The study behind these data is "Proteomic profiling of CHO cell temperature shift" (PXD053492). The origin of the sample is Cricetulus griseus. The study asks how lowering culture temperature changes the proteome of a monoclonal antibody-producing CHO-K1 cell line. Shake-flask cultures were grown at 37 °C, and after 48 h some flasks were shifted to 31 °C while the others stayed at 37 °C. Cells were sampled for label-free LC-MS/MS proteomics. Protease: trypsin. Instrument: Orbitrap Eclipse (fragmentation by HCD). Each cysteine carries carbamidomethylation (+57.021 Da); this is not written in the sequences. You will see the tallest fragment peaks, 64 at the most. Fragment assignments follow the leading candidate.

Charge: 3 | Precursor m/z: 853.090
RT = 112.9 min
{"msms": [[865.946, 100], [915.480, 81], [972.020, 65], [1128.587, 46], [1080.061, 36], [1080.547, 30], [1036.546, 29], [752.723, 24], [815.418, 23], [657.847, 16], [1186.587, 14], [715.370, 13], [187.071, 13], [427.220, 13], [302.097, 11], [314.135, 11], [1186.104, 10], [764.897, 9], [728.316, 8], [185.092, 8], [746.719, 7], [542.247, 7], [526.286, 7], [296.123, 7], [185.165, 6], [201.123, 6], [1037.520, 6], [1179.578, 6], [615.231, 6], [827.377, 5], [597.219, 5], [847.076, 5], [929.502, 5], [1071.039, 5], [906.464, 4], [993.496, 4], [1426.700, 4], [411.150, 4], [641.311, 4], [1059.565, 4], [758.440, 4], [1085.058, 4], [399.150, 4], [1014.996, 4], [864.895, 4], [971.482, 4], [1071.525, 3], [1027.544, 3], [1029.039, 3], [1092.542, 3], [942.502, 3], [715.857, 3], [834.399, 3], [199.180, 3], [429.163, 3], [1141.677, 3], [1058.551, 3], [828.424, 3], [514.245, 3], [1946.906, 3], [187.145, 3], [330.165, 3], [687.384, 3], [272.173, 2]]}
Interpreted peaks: y2 = 272.173, y6 = 715.370, y11 2+ = 657.847, y13 2+ = 764.897, y14 2+ = 815.418, y15 2+ = 865.946, y16 2+ = 915.480, y17 2+ = 972.020, y18 2+ = 1036.546, y19 2+ = 1080.061, y20 2+ = 1128.587, y20 3+ = 752.723, y21 2+ = 1186.104, b2 = 187.071, b3 = 302.097, b4 = 399.150, b6 = 615.231, b7 = 728.316, b8 = 827.377, y8-NH3 = 971.482, y16-H2O 2+ = 906.464, y18-H2O 2+ = 1027.544, y19-H2O 2+ = 1071.039, b6-H2O = 597.219, precursor-H2O 3+ = 847.076, int PS = 185.092, int VT = 201.123, int PSE-H2O = 296.123, int PSE = 314.135, int SEL = 330.165, int PSEL = 427.220, int EDPS = 429.163, int PSELV = 526.286
Leading candidate: GEDPSELVTTVDQVVCLESARPR
Confidence in the match: 99%
Alternative assignments: none
Modified residues: only the fixed ones
Theoretical neutral mass: 2556.2490 Da
Matched intensity: 79%
Backbone bonds with an ion: 12 of 22
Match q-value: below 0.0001
Precursor neutral mass: 2556.248 Da
Order not fixed by the main ion series: G1-E2, V11-D12, Q13-L17, E18-R21, P22-R23